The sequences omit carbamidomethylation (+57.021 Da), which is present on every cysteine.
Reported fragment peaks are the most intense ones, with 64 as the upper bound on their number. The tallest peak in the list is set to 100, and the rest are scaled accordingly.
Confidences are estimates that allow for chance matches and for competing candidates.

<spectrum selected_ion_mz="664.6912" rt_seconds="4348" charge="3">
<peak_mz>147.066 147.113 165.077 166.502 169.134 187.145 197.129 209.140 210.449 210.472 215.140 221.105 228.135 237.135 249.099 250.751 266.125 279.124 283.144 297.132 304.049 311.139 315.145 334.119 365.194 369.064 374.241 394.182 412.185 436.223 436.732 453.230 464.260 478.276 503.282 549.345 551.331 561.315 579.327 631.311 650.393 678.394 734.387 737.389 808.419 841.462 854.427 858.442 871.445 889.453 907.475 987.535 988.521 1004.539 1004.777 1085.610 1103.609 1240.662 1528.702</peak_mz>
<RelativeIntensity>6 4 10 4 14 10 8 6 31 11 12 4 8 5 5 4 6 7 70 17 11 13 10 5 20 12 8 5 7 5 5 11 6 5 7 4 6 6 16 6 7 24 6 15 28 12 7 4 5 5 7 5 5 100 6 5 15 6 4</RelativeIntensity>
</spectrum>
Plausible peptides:
1) FYTLVQHVPVASFENLK | almost certain
Elemental formula: C95H142N22O25 | Mass error: +0.1 ppm | Matched intensity: 65% | Precursor neutral mass: 1991.052 Da
Annotation:
ion	m/z
y1	147.113
int(VP-CO)	169.134
int(TL-CO)	187.145
int(VP)	197.129
int(HV-CO)	209.140
int(TL)	215.140
int(VQ)	228.135
int(HV)	237.135
int(QH)	266.125
a2	283.144
b2	311.139
int(VQH)	365.194
y3	374.241
b3-H2O	394.182
b3	412.185
b7-H2O^2	436.223
int(VQHV)	464.260
int(LVQH)	478.276
y4	503.282
y15^3	561.315
int(PVASFE)	631.311
b6-H2O	734.387
y6	737.389
y7	808.419
y15^2	841.462
b7-H2O	871.445
b7	889.453
y8	907.475
b8	988.521
y9	1004.539
y10-H2O	1085.610
y10	1103.609
y11	1240.662

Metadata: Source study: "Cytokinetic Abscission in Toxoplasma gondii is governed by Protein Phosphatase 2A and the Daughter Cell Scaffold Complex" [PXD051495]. Sample: Toxoplasma gondii. For digestion, trypsin was used. Instrument for these spectra: Q Exactive HF.